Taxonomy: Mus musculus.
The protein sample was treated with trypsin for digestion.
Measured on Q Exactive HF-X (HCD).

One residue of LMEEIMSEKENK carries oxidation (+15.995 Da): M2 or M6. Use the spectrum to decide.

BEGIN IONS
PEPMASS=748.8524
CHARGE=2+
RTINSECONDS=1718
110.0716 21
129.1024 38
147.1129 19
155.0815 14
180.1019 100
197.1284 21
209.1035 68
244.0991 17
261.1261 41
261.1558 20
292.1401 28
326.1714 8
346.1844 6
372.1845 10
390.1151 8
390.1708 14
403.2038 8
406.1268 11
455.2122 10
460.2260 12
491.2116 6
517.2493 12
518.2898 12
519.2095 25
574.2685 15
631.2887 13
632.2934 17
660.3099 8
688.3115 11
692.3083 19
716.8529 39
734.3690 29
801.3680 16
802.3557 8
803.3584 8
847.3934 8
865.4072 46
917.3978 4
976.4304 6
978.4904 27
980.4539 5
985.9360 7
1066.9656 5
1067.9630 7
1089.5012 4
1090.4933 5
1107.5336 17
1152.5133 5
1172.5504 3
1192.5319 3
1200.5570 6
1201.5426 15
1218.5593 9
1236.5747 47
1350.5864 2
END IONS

Looking at b2 at 261.1261, y7 at 865.4072 and y10 at 1236.5747, the match is with M2, not with M6. The modification sits at M2, so the peptide is LM(ox)EEIMSEKENK.

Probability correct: 99%
Identified fragments: 129.1024 -> y1-H2O | 147.1129 -> y1 | 197.1284 -> b2-CH4SO | 261.1261 -> b2 | 261.1558 -> y2 | 326.1714 -> b3-CH4SO | 372.1845 -> y3-H2O | 390.1708 -> b3 | 406.1268 -> internal M(ox)EE | 455.2122 -> b4-CH4SO | 518.2898 -> y4 | 519.2095 -> b4 | 632.2934 -> b5 | 660.3099 -> y11-CH4SO^2 | 692.3083 -> y11^2 | 716.8529 -> prec-CH4SO^2 | 734.3690 -> y6 | 847.3934 -> y7-H2O | 865.4072 -> y7 | 978.4904 -> y8 | 1089.5012 -> b9-H2O | 1107.5336 -> y9 | 1172.5504 -> b10-CH4SO | 1236.5747 -> y10 | 1350.5864 -> b11